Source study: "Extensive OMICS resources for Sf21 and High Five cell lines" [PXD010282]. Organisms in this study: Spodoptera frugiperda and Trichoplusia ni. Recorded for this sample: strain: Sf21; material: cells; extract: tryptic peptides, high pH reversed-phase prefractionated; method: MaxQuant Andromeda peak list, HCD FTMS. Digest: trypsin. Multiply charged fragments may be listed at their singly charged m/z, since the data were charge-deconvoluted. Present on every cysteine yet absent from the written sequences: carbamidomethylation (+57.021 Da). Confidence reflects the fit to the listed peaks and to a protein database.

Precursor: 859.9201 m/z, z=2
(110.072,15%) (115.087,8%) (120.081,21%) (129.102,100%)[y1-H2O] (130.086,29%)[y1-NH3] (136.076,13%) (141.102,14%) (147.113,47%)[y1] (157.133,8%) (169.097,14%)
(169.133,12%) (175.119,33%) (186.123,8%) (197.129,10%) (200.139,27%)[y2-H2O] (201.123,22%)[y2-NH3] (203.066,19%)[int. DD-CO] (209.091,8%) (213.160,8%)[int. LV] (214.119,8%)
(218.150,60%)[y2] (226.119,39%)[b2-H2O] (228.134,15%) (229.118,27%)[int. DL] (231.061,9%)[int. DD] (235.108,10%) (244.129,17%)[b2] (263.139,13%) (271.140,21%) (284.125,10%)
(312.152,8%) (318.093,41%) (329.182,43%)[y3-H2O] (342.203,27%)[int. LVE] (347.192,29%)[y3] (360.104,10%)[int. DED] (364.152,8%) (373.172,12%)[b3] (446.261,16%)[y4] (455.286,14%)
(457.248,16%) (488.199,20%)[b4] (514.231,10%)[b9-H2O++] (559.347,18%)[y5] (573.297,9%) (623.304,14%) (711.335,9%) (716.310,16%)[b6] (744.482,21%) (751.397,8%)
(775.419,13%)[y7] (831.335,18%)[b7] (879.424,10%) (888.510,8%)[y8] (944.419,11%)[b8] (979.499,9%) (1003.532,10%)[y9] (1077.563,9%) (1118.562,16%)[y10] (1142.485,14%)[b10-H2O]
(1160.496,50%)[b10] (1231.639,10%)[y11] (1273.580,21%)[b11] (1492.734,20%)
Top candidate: KDEDLDDLTDLVEAK (0.99)
PTMs: none
Monoisotopic mass: 1717.8258 Da
Observed mass: 1717.826 Da